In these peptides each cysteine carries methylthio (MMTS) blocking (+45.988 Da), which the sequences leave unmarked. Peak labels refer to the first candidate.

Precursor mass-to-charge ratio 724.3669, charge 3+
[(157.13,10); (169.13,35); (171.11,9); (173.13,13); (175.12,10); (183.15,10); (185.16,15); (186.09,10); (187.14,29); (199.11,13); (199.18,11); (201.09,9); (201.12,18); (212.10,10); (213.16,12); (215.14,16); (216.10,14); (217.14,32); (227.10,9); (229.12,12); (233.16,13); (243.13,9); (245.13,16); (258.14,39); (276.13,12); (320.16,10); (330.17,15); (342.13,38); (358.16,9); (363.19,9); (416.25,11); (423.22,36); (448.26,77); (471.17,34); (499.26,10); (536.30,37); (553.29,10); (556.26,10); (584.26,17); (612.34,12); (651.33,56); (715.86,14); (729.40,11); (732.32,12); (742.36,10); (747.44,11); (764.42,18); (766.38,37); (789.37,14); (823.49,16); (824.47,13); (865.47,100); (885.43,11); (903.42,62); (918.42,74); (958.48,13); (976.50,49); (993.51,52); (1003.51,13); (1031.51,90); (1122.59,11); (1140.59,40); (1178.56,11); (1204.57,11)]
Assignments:
y3: 423.22
y4: 536.30
y5: 651.33
y6: 764.42
y7: 865.47
y8: 993.51
y9: 1140.59
b4: 448.26
b7: 789.37
b8: 918.42
b9: 1031.51
b10: 1178.56
y2-H2O: 258.14
y8-NH3: 976.50
y9-H2O: 1122.59
a9: 1003.51
int(TI-CO): 187.14
int(PE-CO): 199.11
int(ID-CO): 201.12
int(TI): 215.14
int(PE): 227.10
int(ID): 229.12
int(EL): 243.13
int(FQ): 276.13
int(YGV): 320.16
int(TID): 330.17
int(PED): 342.13
int(PEDE): 471.17
Top candidate: KYGVPEDELFQTIDLFEK - very high
Chemical formula: C101H151N21O32; Precursor error: -2.1 ppm; Intensity explained: 64%; Bond coverage: 10 of 17; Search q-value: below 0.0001; From protein: Transgelin (SCP1, Q08873); Protein's organism: Saccharomyces cerevisiae; Measured neutral mass: 2170.079 Da

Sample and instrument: Species sampled: Saccharomyces cerevisiae. Conditions of this sample: material: whole cell lysate, affinity pulldown eluate; medium: YPD; time: mid-exponential phase. Peptides were produced with trypsin as the protease. The mass spectrometer used for acquisition was Q Exactive.